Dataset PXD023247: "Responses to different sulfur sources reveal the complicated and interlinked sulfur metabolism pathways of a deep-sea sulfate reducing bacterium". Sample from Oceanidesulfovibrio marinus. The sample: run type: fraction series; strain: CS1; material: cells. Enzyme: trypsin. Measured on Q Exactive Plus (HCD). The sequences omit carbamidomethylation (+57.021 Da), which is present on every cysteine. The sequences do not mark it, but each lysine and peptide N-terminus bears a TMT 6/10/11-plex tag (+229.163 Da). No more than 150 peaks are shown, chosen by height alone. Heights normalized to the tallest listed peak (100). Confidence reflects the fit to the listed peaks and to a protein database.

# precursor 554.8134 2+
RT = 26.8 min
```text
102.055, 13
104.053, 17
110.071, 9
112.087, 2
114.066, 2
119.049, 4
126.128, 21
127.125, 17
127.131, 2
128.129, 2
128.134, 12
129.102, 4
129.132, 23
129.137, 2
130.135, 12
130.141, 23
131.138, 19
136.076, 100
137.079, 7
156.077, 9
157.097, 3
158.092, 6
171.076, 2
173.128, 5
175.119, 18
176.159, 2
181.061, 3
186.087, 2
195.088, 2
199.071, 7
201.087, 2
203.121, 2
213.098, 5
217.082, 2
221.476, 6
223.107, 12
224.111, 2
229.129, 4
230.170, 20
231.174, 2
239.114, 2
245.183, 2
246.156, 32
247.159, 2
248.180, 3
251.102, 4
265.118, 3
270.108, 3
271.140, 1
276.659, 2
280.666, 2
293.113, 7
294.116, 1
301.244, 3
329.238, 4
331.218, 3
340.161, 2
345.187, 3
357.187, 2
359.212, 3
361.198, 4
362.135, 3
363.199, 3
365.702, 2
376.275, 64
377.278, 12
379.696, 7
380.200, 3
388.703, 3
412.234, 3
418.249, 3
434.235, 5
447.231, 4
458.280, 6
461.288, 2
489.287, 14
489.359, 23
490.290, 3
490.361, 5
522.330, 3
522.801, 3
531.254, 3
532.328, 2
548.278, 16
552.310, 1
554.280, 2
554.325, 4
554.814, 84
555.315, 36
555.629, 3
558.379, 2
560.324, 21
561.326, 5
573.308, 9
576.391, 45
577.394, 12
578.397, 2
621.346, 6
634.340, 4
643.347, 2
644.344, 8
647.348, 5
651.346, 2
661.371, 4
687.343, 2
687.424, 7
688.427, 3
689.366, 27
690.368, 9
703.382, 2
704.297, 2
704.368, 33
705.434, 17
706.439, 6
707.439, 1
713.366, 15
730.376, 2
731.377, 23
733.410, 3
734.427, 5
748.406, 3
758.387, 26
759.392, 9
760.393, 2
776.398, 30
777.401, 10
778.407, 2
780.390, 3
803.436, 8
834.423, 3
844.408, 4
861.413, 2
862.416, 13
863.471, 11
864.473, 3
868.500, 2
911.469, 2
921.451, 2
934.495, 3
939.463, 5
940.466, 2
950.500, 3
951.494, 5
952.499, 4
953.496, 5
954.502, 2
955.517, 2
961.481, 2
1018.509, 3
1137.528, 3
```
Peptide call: VEYLEAR (0.99)
PTMs: only the fixed ones
Elemental formula: C47[13C]4H82N11[15N]O15
Theoretical neutral mass: 1107.6127 Da
Share of listed intensity explained: 40%
Peaks accounted for: 102.055 Imm-E, 112.087 Imm-R-NH3, 126.128 reporter ion, 127.125 reporter ion, 127.131 reporter ion, 128.129 reporter ion, 128.134 reporter ion, 129.132 reporter ion, 129.137 reporter ion, 130.135 reporter ion, 130.141 reporter ion, 131.138 reporter ion, 136.076 Imm-Y, 137.079 Imm-Y 13C, 158.092 y1-NH3, 175.119 y1, 229.129 y2-NH3, 230.170 cleaved tag, 231.174 cleaved tag 13C, 246.156 y2, 247.159 y2 13C, 301.244 a1, 329.238 b1, 357.187 y3-H2O, 458.280 b2, 554.814 p^2, 555.315 p^2 13C, 621.346 b3, 651.346 y5, 734.427 b4, 780.390 y6, 863.471 b5, 864.473 b5 13C